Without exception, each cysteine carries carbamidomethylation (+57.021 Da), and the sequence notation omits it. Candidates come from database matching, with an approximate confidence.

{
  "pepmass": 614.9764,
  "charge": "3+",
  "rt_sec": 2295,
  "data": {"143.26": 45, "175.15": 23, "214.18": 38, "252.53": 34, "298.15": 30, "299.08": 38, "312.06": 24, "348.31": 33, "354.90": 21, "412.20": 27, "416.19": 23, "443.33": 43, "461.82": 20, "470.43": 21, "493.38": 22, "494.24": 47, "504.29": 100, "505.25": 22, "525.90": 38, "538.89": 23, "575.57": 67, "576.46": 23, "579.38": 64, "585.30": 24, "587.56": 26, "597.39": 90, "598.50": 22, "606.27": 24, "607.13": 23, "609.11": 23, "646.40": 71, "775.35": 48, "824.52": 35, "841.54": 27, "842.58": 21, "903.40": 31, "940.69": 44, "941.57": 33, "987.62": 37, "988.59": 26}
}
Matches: {"QAERLDAGVQEAAPMTR": 0.99}
Modified residues: none; Calculated mass: 1841.9054 Da; Mass error: +1.1 ppm; Matched intensity: 41%; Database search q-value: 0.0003; Protein match: Heme exporter protein C (ccmC, A0AAX3WB07); Observed mass: 1841.907 Da
Fragment ions: {"175.15": "y1", "312.06": "b3-NH3", "412.20": "b8-H2O^2+", "461.82": "b9-H2O^2+", "504.29": "y4", "505.25": "y4 isotope", "575.57": "y5", "576.46": "y5 isotope", "609.11": "prec-H2O^3+", "646.40": "y6", "775.35": "y7", "841.54": "b8", "903.40": "y8", "940.69": "b9", "941.57": "b9 isotope"}

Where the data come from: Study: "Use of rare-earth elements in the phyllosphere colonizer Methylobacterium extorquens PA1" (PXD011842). Sample source (organism): Methylorubrum extorquens PA1. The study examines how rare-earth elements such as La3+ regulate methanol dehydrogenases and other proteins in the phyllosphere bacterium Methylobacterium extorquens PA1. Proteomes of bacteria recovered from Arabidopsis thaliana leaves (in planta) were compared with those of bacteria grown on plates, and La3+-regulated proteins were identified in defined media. Recorded for this sample: strain: PA1; material: bacterial cells. Protein digestion was performed with trypsin. The instrument was Orbitrap Fusion, and the fragmentation method was HCD. Fragment masses are of low resolution, good to about 0.5 m/z.